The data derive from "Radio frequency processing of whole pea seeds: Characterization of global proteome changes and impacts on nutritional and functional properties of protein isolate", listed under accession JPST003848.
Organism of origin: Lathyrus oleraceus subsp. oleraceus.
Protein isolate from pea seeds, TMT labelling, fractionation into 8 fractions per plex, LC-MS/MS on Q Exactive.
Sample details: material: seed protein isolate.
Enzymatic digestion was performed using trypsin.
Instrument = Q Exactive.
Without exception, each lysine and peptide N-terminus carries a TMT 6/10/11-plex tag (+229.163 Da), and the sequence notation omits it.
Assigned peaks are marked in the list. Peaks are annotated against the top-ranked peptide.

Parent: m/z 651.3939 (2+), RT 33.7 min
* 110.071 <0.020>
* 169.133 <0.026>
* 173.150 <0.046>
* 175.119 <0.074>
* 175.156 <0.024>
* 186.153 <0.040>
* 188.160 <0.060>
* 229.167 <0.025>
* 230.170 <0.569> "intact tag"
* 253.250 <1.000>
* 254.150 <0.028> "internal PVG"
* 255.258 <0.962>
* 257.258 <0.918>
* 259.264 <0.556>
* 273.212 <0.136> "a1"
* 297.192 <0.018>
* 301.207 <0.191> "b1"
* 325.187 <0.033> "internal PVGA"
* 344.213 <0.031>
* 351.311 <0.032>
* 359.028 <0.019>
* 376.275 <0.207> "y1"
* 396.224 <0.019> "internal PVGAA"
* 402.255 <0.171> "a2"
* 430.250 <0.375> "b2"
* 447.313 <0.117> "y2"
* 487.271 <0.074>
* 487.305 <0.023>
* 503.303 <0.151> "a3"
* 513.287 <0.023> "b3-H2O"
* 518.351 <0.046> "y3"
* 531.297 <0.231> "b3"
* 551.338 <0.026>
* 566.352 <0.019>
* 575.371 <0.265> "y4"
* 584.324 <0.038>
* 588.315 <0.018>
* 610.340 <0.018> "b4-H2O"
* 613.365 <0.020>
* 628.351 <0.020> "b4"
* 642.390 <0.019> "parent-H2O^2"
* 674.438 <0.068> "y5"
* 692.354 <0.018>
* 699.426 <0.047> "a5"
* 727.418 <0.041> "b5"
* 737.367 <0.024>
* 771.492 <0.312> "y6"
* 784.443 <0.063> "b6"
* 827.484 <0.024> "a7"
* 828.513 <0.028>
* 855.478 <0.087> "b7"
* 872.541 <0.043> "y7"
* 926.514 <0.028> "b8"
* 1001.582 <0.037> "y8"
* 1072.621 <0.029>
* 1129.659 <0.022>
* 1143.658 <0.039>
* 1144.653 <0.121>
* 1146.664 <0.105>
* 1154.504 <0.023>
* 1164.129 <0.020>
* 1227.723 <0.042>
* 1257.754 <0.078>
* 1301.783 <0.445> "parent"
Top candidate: AETPVGAAK, very strong, 99%
Modified residues: only the fixed ones | Molecular formula: C52[13C]8H102N12[15N]2O17 | Calculated mass: 1300.7756 Da | Explained intensity: 45% | Cleavages seen: 8 of 8 | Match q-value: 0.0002 | Observed mass: 1300.773 Da